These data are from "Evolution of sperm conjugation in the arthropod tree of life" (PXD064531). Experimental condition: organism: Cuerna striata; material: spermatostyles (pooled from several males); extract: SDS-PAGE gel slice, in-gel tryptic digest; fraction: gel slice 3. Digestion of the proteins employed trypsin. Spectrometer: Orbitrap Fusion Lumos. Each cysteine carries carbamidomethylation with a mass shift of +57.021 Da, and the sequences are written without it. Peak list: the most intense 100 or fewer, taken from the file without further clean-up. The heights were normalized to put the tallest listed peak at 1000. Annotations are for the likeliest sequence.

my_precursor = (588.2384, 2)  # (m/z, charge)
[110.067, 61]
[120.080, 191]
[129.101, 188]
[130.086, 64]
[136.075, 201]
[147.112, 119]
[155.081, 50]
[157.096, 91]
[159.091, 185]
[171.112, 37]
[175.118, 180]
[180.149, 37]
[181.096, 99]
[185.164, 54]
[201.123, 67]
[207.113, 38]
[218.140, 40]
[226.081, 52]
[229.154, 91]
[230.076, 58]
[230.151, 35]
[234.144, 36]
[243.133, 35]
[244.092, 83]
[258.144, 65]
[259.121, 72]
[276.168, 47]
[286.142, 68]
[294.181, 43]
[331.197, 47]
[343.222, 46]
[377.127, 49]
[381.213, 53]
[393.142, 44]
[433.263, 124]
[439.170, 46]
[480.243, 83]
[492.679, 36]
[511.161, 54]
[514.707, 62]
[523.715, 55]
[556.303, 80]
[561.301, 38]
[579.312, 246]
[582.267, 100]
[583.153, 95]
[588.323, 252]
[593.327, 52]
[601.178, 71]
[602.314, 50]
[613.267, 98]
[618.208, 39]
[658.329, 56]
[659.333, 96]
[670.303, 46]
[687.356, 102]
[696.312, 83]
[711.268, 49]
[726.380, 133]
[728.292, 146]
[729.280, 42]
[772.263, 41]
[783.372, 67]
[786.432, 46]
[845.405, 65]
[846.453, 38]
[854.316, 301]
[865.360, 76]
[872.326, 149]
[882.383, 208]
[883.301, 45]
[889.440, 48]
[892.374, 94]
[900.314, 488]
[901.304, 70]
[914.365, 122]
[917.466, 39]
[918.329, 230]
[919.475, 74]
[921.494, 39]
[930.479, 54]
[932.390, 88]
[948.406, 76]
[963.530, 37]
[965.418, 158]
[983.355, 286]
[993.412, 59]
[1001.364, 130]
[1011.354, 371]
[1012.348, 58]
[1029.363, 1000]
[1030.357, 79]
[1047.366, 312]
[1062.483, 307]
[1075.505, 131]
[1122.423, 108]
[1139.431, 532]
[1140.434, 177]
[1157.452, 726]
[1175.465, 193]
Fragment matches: 147.112 = y(1) +K, 480.243 = y(4) +GFE, 593.327 = y(5) +I, 932.390 = y(7) +WD[Cation:Ca], 523.715 = y(8) 2+ +N, 244.092 = b(2) +EN, 900.314 = b(7), 1029.363 = b(8) +E, 129.101 = y(1)-H2O, 130.086 = y(1)-NH3, 258.144 = y(2)-H2O, 728.292 = y(6)-H2O, 729.280 = y(6)-NH3, 914.365 = y(7)-H2O, 514.707 = y(8)-H2O 2+, 226.081 = b(2)-H2O, 883.301 = b(7)-NH3, 1011.354 = b(8)-H2O, 872.326 = a(7), 1001.364 = a(8), 1175.465 = precursor, 120.080 = immonium F, 159.091 = immonium W
First choice: ENWDIGFEK, carrying a calcium ion in place of two protons (+37.947 Da) at an undetermined site
Assignment confidence: high, 90%
Competing matches: none found
Protein match: Cytosol aminopeptidase domain-containing protein (g.27273, A0A1B6GLC1)
Protein positions: 101-109